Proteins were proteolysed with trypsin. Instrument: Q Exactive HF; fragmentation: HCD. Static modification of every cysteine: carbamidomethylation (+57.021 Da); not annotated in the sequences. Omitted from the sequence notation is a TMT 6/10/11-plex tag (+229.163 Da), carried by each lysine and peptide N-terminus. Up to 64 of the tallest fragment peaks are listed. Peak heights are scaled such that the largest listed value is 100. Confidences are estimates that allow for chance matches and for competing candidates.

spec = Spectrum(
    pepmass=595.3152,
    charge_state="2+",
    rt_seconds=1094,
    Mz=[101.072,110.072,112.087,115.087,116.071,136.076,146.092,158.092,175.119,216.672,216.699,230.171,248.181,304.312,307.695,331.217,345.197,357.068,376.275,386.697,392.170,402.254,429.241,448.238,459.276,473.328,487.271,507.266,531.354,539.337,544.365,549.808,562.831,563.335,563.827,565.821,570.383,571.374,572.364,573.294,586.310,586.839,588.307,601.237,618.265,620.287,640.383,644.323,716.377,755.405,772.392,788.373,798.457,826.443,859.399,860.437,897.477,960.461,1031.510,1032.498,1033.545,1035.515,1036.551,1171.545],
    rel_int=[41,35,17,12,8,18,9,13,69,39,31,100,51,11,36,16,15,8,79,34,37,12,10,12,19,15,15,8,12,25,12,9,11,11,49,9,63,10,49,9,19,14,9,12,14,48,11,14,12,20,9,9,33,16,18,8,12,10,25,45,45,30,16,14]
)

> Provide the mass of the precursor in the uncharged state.
1188.616 Da, obtained as 2 × (m/z − 1.00728).

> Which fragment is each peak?
y1+ +R = 175.119, y3+ +GC = 392.170, y5+ +PE = 618.265, y7+ +GL = 788.373, y8+ +A = 859.399, b1+ +T = 331.217, b2+ +A = 402.254, b3+ +G = 459.276, b4+ +L = 572.364, b6+ +PE = 798.457, y1-NH3+ = 158.092, y5-NH3+ = 601.237, a4+ = 544.365, precursor-H2O++ = 586.310, R-NH3 immonium = 112.087, whole tag = 230.171

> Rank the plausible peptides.
1. TAGLPEGCR [almost certain]

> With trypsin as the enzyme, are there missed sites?
Missed sites: 0.

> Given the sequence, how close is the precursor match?
Taking 595.3135 as the calculated m/z, the error equals +2.9 ppm.

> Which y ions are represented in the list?
y1, y3, y5, y7 and y8.